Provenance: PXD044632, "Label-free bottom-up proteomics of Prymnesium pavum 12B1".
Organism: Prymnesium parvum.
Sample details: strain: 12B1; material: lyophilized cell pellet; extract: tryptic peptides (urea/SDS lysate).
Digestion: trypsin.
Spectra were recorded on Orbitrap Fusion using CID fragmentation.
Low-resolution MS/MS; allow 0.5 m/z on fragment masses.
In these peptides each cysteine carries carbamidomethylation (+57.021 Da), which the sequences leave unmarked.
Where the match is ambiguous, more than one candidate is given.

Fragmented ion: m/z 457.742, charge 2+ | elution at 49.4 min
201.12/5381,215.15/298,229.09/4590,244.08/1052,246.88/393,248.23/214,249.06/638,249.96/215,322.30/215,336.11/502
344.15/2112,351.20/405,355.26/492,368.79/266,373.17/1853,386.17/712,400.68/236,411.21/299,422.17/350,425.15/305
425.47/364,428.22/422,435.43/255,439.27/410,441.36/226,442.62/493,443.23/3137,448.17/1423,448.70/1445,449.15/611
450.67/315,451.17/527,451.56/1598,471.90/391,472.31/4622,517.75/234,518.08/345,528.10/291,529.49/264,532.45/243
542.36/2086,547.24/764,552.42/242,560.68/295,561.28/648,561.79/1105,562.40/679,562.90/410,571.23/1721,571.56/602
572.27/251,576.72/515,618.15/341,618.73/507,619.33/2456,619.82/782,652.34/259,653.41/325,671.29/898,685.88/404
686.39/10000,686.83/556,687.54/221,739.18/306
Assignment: DLDVVEPK - secure
Share of listed intensity explained: 61%
Cleavages seen: 5 of 7
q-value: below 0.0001
Source protein: 26S proteasome non-ATPase regulatory subunit 2 homolog (AB1Y20_005134, A0AB34J3F8)
Measured neutral mass: 913.469 Da
Order taken from the database: D1-L2, P7-K8
Ion assignments:
y2: 244.08
y3: 373.17
y4: 472.31
y5: 571.23
y6: 686.39
b2: 229.09
b3: 344.15
b4: 443.23
b5: 542.36
b6: 671.29
b6-18: 653.41
a2: 201.12
parent-18^2: 448.70